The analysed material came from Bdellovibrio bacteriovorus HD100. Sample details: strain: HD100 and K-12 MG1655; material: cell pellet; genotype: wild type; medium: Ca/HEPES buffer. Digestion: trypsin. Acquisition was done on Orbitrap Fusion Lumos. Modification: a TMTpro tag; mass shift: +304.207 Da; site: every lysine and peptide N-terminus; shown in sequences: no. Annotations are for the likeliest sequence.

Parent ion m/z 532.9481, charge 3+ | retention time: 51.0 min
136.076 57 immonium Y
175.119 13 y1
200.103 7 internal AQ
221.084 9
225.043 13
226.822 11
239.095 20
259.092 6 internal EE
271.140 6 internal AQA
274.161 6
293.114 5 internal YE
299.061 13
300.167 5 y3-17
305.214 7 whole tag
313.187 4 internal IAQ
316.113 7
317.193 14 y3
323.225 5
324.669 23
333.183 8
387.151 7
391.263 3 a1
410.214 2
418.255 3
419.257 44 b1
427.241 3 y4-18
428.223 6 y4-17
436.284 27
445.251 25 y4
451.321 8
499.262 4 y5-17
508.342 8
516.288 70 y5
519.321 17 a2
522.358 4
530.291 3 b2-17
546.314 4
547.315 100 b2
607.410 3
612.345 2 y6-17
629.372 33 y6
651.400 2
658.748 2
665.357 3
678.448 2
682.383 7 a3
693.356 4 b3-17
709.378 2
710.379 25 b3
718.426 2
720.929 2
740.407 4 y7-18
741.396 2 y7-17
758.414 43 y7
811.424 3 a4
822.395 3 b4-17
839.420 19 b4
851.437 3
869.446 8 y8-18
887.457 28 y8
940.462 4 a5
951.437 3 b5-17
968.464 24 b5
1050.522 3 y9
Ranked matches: {"NQYEEIAQAAR": "99%"}
Mods: only the fixed ones
Chemical formula: C62[13C]7H110N18[15N]2O23
Theoretical neutral mass: 1595.8228 Da
Mass error: -0.2 ppm
Intensity explained: 76%
From protein: fructose-bisphosphate aldolase (fba, Q6MKP8)
Protein's organism: Bdellovibrio bacteriovorus
Measured neutral mass: 1595.822 Da
Order not fixed by the main ion series: none